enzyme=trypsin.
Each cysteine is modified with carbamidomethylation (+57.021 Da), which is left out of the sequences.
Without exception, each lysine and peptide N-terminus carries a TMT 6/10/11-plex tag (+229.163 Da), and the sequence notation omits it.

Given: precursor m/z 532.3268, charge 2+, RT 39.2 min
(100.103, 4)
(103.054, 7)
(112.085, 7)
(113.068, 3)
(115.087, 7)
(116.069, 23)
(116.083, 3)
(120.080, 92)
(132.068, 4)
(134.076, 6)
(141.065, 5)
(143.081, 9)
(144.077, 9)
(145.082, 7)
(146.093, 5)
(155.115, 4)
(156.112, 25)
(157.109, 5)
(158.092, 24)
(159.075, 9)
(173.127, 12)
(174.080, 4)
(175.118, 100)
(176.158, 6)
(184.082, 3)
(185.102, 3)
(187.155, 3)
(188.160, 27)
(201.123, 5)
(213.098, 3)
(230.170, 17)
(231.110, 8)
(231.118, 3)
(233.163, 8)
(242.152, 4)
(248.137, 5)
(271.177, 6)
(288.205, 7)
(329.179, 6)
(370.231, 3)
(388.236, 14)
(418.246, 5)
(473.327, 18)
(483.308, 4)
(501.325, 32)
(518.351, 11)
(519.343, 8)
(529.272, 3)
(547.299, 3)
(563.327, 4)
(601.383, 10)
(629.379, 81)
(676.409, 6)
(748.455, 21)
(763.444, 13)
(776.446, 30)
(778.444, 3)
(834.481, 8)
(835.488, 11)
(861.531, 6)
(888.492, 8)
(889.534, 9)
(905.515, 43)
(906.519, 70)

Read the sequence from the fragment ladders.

A neutral mass of 1062.639 Da follows from the precursor at m/z 532.3268 with charge 2+.

From a start of water plus a proton (19.018), the y ions read from the C-terminal end:
y1 175.118: +156.100 = R
y2 288.205: +113.087 = L/I
y4 563.327: +275.122 = tentatively F + Q, order unknown
y5 676.409: +113.082 = L/I
y6 763.444: +87.035 = S
Last y ion to MH+: 300.20 = A with the terminal +229.16

b ions, from the N-terminus, starting at a proton (1.007):
b2 388.236: +387.229 = tentatively A + S, or G + T, after taking off the terminal +229.16, order unknown
b3 501.325: +113.089 = L/I
b4 629.379: +128.054 = Q
b5 776.446: +147.067 = F
b6 889.534: +113.088 = L/I
From the final b ion to the full peptide (MH+, water subtracted): 156.10 = R

The sequence assigned to this spectrum is ASLQFLR, and its computed mass is 1062.639 Da. Caveat: nothing in these steps tells L from I.

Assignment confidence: almost certain
Peak annotations: 112.085 imm(R-NH3) | 120.080 imm(F) | 157.109 y1-H2O | 158.092 y1-NH3 | 173.127 internal SL-CO | 175.118 y1 | 201.123 internal SL | 230.170 intact tag | 271.177 y2-NH3 | 288.205 y2 | 329.179 internal SLQ | 370.231 b2-H2O | 388.236 b2 | 418.246 y3-NH3 | 473.327 a3 | 483.308 b3-H2O | 501.325 b3 | 563.327 y4 | 601.383 a4 | 629.379 b4 | 676.409 y5 | 748.455 a5 | 763.444 y6 | 776.446 b5 | 861.531 a6 | 889.534 b6